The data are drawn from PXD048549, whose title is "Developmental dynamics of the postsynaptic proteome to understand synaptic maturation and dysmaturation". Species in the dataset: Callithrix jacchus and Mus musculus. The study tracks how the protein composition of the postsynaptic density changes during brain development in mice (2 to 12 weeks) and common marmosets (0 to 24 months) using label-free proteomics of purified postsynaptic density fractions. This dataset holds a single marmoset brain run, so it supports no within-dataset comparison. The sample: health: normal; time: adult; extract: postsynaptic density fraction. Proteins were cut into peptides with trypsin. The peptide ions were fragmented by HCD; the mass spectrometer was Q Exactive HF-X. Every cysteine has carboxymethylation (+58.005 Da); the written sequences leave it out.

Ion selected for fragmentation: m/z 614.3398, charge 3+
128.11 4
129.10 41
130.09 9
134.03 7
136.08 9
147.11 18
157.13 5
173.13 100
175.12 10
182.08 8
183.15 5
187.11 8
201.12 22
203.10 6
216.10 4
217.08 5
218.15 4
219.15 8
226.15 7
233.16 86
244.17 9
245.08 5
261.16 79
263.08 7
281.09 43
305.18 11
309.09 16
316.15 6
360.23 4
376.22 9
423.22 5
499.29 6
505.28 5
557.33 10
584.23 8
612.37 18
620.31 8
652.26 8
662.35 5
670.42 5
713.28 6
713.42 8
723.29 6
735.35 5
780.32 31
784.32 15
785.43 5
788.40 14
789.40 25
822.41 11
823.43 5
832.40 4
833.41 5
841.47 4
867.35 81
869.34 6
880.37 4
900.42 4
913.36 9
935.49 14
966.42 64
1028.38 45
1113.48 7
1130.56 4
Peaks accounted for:
mz,ion
129.10,y1-H2O
130.09,y1-NH3
147.11,y1
226.15,y2-H2O
244.17,y2
557.33,b5
612.37,y6
670.42,b6
713.42,y7
785.43,b7
841.47,y8
Peptide call: KTEVVIN(+0.98)SQQTPVATPK
Posterior probability: 0.85
Runners-up: other (prob. 0.15)
Chemical formula: C80H137N21O28
Calculated monoisotopic mass: 1839.9942 Da
Error: +1.8 ppm
Intensity explained: 13%
Bond coverage: 8 of 16
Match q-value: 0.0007
Source protein: Paralemmin-1 (PALM, U3B7V4)
Protein positions: 123-139
Species: Callithrix jacchus
Neutral mass: 1839.998 Da
Stretches of unproven order: K1-V5, S8-Q9, P12-T15